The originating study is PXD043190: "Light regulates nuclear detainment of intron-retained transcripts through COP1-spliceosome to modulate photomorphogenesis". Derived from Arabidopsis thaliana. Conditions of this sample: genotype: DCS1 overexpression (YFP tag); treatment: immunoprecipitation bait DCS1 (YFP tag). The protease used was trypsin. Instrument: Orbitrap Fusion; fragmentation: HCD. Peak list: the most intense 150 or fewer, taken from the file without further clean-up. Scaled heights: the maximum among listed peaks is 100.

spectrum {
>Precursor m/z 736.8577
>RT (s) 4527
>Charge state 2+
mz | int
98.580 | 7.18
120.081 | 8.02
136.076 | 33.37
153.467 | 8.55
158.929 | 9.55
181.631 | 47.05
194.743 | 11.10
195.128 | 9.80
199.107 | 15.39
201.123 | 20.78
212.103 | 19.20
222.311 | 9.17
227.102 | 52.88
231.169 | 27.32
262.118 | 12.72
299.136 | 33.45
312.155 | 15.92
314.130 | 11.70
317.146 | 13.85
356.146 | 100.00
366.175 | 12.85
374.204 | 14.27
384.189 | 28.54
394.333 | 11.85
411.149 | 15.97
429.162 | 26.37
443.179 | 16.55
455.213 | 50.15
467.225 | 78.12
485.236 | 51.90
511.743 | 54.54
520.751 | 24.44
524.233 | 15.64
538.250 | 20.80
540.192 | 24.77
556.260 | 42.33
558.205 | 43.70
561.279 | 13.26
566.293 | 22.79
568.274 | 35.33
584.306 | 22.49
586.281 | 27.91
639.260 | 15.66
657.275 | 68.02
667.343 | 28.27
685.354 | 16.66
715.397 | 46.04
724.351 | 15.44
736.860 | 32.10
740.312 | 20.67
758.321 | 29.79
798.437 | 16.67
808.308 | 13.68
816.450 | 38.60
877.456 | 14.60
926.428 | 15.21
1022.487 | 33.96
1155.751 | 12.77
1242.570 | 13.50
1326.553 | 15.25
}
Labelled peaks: 231.17 is y2, 715.40 is y7, 816.45 is y8, 429.16 is b4, 558.21 is b5, 657.28 is b6, 758.32 is b7, 926.43 is b9, 1242.57 is b12, 798.44 is y8-H2O, 411.15 is b4-H2O, 540.19 is b5-H2O, 639.26 is b6-H2O, 740.31 is b7-H2O, 736.86 is precursor(2+), 299.14 is internal SQT-H2O, 317.15 is internal SQT, 356.15 is internal PEE, 384.19 is internal PASQ, 443.18 is internal SPEE, 455.21 is internal PEEV, 485.24 is internal PASQT, 556.26 is internal PEEVT, 584.31 is internal PASQTV
Putative IDs:
1. DSPEEVTPASQTVL	90%
PTMs: none; Molecular formula: C62H101N15O26; Intensity explained: 51%; Cleavages seen: 6 of 13; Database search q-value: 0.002; Neutral mass: 1471.701 Da; Order not fixed by the main ion series: D1-E4, P8-A9, S10-T12, V13-L14